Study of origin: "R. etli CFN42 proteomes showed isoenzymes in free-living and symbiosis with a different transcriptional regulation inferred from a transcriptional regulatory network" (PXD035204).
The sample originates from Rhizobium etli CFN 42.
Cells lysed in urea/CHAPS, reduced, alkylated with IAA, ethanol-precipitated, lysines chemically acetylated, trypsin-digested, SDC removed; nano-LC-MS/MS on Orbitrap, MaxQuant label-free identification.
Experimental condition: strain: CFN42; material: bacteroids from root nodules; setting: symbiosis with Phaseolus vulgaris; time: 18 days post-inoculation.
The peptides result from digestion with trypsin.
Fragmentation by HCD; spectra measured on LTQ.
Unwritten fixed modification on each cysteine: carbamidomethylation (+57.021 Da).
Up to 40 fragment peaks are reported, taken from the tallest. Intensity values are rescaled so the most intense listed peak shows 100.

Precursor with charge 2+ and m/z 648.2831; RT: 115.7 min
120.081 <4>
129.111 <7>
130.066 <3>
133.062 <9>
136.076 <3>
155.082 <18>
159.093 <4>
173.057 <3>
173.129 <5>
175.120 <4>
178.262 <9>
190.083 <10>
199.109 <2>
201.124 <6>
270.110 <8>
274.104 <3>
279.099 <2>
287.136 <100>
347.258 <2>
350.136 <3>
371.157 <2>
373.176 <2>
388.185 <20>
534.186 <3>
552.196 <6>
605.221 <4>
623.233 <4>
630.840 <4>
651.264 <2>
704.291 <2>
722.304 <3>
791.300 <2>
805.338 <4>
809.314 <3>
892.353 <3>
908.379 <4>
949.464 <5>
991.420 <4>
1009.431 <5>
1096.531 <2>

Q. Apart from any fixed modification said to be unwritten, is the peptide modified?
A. No, nothing to report.

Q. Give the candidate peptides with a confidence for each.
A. VTGDYDAWTPGN
Probability correct: 99%

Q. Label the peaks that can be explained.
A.
m/z 287.14: y3
m/z 388.19: y4
m/z 155.08: int PG
m/z 190.08: y2
m/z 133.06: y1
m/z 270.11: y3-NH3
m/z 201.12: b2
m/z 173.13: a2
m/z 1009.43: b9
m/z 991.42: b9-H2O
m/z 159.09: immonium W
m/z 908.38: b8
m/z 274.10: int TGD
m/z 136.08: immonium Y
m/z 722.30: b7
m/z 173.06: y2-NH3
m/z 350.14: int YDA
m/z 199.11: int TP
m/z 651.26: b6
m/z 704.29: b7-H2O
m/z 279.10: int DY
m/z 373.18: b4
m/z 371.16: y4-NH3

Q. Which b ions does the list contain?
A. b2, b4, b6, b7, b8 and b9.